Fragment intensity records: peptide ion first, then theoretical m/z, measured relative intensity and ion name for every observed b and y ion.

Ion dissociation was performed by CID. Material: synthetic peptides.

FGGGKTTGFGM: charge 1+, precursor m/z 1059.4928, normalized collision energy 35
```
m/z=319.140, intensity=1, ion=b4
m/z=354.148, intensity=1, ion=y3
m/z=411.170, intensity=2, ion=y4
m/z=447.235, intensity=14, ion=b5
m/z=512.217, intensity=11, ion=y5
m/z=548.283, intensity=17, ion=b6
m/z=613.265, intensity=7, ion=y6
m/z=649.330, intensity=31, ion=b7
m/z=706.352, intensity=23, ion=b8
m/z=741.360, intensity=6, ion=y7
m/z=798.381, intensity=9, ion=y8
m/z=853.420, intensity=100, ion=b9
m/z=855.403, intensity=20, ion=y9
m/z=910.442, intensity=40, ion=b10
m/z=912.424, intensity=6, ion=y10
```

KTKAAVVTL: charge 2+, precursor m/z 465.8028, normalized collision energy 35
```
m/z=132.102, intensity=1, ion=y1
m/z=215.145, intensity=6, ion=b4++
m/z=230.150, intensity=3, ion=b2
m/z=233.150, intensity=70, ion=y2
m/z=300.197, intensity=3, ion=b6++
m/z=332.218, intensity=9, ion=y3
m/z=349.732, intensity=9, ion=b7++
m/z=358.245, intensity=4, ion=b3
m/z=400.255, intensity=51, ion=b8++
m/z=401.755, intensity=2, ion=y8++
m/z=429.282, intensity=2, ion=b4
m/z=431.286, intensity=4, ion=y4
m/z=500.319, intensity=8, ion=b5
m/z=502.324, intensity=1, ion=y5
m/z=573.361, intensity=2, ion=y6
m/z=599.388, intensity=26, ion=b6
m/z=698.456, intensity=100, ion=b7
m/z=701.456, intensity=11, ion=y7
m/z=799.504, intensity=9, ion=b8
m/z=802.503, intensity=25, ion=y8
```

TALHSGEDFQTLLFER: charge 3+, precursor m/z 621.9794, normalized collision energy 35
```
m/z=173.092, intensity=1, ion=b2
m/z=175.119, intensity=1, ion=y1
m/z=212.121, intensity=1, ion=b4++
m/z=226.119, intensity=1, ion=y3++
m/z=282.661, intensity=1, ion=y4++
m/z=286.176, intensity=1, ion=b3
m/z=304.162, intensity=12, ion=y2
m/z=339.203, intensity=4, ion=y5++
m/z=348.669, intensity=1, ion=b7++
m/z=389.727, intensity=6, ion=y6++
m/z=406.183, intensity=2, ion=b8++
m/z=423.235, intensity=3, ion=b4
m/z=451.230, intensity=90, ion=y3
m/z=453.756, intensity=7, ion=y7++
m/z=479.717, intensity=20, ion=b9++
m/z=510.267, intensity=3, ion=b5
m/z=527.290, intensity=6, ion=y8++
m/z=543.746, intensity=62, ion=b10++
m/z=564.314, intensity=100, ion=y4
m/z=567.289, intensity=2, ion=b6
m/z=584.803, intensity=1, ion=y9++
m/z=594.270, intensity=51, ion=b11++
m/z=649.325, intensity=1, ion=y10++
m/z=650.812, intensity=74, ion=b12++
m/z=677.398, intensity=34, ion=y5
m/z=696.331, intensity=4, ion=b7
m/z=707.354, intensity=81, ion=b13++
m/z=778.446, intensity=49, ion=y6
m/z=780.888, intensity=16, ion=b14++
m/z=789.881, intensity=1, ion=y13++
m/z=811.358, intensity=15, ion=b8
m/z=845.410, intensity=14, ion=b15++
m/z=846.423, intensity=10, ion=y14++
m/z=881.942, intensity=1, ion=y15++
m/z=906.504, intensity=8, ion=y7
m/z=958.427, intensity=12, ion=b9
m/z=1053.573, intensity=1, ion=y8
m/z=1086.485, intensity=7, ion=b10
m/z=1168.600, intensity=1, ion=y9
m/z=1187.533, intensity=2, ion=b11
m/z=1300.617, intensity=1, ion=b12
```

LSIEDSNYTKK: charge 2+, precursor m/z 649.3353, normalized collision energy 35
```
m/z=201.123, intensity=5, ion=b2
m/z=275.208, intensity=4, ion=y2
m/z=314.207, intensity=3, ion=b3
m/z=370.701, intensity=1, ion=y6++
m/z=376.255, intensity=8, ion=y3
m/z=428.214, intensity=2, ion=y7++
m/z=443.250, intensity=6, ion=b4
m/z=492.735, intensity=8, ion=y8++
m/z=539.319, intensity=5, ion=y4
m/z=549.277, intensity=100, ion=y9++
m/z=558.277, intensity=11, ion=b5
m/z=576.283, intensity=1, ion=b10++
m/z=592.793, intensity=73, ion=y10++
m/z=653.362, intensity=1, ion=y5
m/z=740.394, intensity=45, ion=y6
m/z=759.352, intensity=1, ion=b7
m/z=855.421, intensity=69, ion=y7
m/z=922.415, intensity=4, ion=b8
m/z=984.463, intensity=65, ion=y8
m/z=1023.463, intensity=2, ion=b9
m/z=1097.547, intensity=18, ion=y9
m/z=1151.558, intensity=6, ion=b10
m/z=1184.579, intensity=3, ion=y10
```

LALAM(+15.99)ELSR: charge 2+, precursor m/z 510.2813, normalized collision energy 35
```
m/z=175.119, intensity=3, ion=y1
m/z=185.128, intensity=20, ion=b2
m/z=252.642, intensity=1, ion=y4++
m/z=262.151, intensity=18, ion=y2
m/z=298.213, intensity=12, ion=b3
m/z=326.160, intensity=5, ion=y5++
m/z=361.679, intensity=3, ion=y6++
m/z=369.250, intensity=7, ion=b4
m/z=375.235, intensity=7, ion=y3
m/z=418.221, intensity=100, ion=y7++
m/z=453.739, intensity=12, ion=y8++
m/z=504.278, intensity=13, ion=y4
m/z=516.285, intensity=1, ion=b5
m/z=645.328, intensity=4, ion=b6
m/z=651.313, intensity=39, ion=y5
m/z=722.350, intensity=55, ion=y6
m/z=758.412, intensity=11, ion=b7
m/z=835.434, intensity=48, ion=y7
m/z=845.444, intensity=3, ion=b8
m/z=906.471, intensity=7, ion=y8
```

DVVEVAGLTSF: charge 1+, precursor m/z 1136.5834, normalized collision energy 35
```
m/z=354.166, intensity=1, ion=y3
m/z=443.214, intensity=3, ion=b4
m/z=467.250, intensity=1, ion=y4
m/z=524.271, intensity=3, ion=y5
m/z=542.282, intensity=4, ion=b5
m/z=595.309, intensity=11, ion=y6
m/z=613.319, intensity=12, ion=b6
m/z=670.341, intensity=19, ion=b7
m/z=694.377, intensity=5, ion=y7
m/z=783.425, intensity=100, ion=b8
m/z=823.420, intensity=8, ion=y8
m/z=884.472, intensity=92, ion=b9
m/z=922.488, intensity=3, ion=y9
m/z=971.504, intensity=41, ion=b10
m/z=1021.556, intensity=1, ion=y10
```

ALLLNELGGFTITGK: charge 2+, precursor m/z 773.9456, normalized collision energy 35
```
m/z=298.213, intensity=18, ion=b3
m/z=305.182, intensity=39, ion=y3
m/z=362.205, intensity=1, ion=y7++
m/z=411.297, intensity=12, ion=b4
m/z=418.266, intensity=15, ion=y4
m/z=447.258, intensity=1, ion=y9++
m/z=511.779, intensity=1, ion=y10++
m/z=519.314, intensity=39, ion=y5
m/z=525.340, intensity=8, ion=b5
m/z=568.801, intensity=3, ion=y11++
m/z=625.343, intensity=15, ion=y12++
m/z=654.382, intensity=33, ion=b6
m/z=666.382, intensity=19, ion=y6
m/z=681.885, intensity=50, ion=y13++
m/z=723.404, intensity=60, ion=y7
m/z=738.427, intensity=2, ion=y14++
m/z=767.466, intensity=3, ion=b7
m/z=780.425, intensity=100, ion=y8
m/z=824.488, intensity=14, ion=b8
m/z=881.509, intensity=7, ion=b9
m/z=893.509, intensity=84, ion=y9
m/z=1022.552, intensity=38, ion=y10
m/z=1028.578, intensity=25, ion=b10
m/z=1129.625, intensity=14, ion=b11
m/z=1136.595, intensity=89, ion=y11
m/z=1242.709, intensity=28, ion=b12
m/z=1249.679, intensity=30, ion=y12
m/z=1343.757, intensity=24, ion=b13
m/z=1362.763, intensity=7, ion=y13
m/z=1400.778, intensity=4, ion=b14
```

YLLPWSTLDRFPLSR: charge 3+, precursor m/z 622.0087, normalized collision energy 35
```
m/z=236.648, intensity=1, ion=y4++
m/z=262.151, intensity=1, ion=y2
m/z=277.155, intensity=19, ion=b2
m/z=310.182, intensity=1, ion=y5++
m/z=375.235, intensity=1, ion=y3
m/z=388.232, intensity=1, ion=y6++
m/z=390.239, intensity=8, ion=b3
m/z=445.746, intensity=1, ion=y7++
m/z=472.288, intensity=1, ion=y4
m/z=487.292, intensity=1, ion=b4
m/z=502.288, intensity=1, ion=y8++
m/z=552.812, intensity=1, ion=y9++
m/z=596.328, intensity=1, ion=y10++
m/z=673.371, intensity=1, ion=b5
m/z=689.367, intensity=2, ion=y11++
m/z=696.869, intensity=1, ion=b11++
m/z=737.894, intensity=100, ion=y12++
m/z=745.396, intensity=1, ion=b12++
m/z=760.403, intensity=1, ion=b6
m/z=775.457, intensity=1, ion=y6
m/z=794.436, intensity=57, ion=y13++
m/z=845.454, intensity=1, ion=b14++
m/z=850.978, intensity=2, ion=y14++
m/z=861.451, intensity=1, ion=b7
m/z=890.484, intensity=1, ion=y7
m/z=974.535, intensity=1, ion=b8
m/z=1003.568, intensity=1, ion=y8
m/z=1104.616, intensity=1, ion=y9
```

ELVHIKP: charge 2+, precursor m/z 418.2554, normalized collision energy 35
```
m/z=240.134, intensity=1, ion=b4++
m/z=243.134, intensity=14, ion=b2
m/z=244.166, intensity=32, ion=y2
m/z=247.658, intensity=8, ion=y4++
m/z=297.192, intensity=12, ion=y5++
m/z=342.202, intensity=5, ion=b3
m/z=353.734, intensity=8, ion=y6++
m/z=357.250, intensity=16, ion=y3
m/z=360.724, intensity=4, ion=b6++
m/z=479.261, intensity=15, ion=b4
m/z=494.309, intensity=26, ion=y4
m/z=592.345, intensity=44, ion=b5
m/z=593.377, intensity=45, ion=y5
m/z=706.461, intensity=1, ion=y6
m/z=720.440, intensity=100, ion=b6
```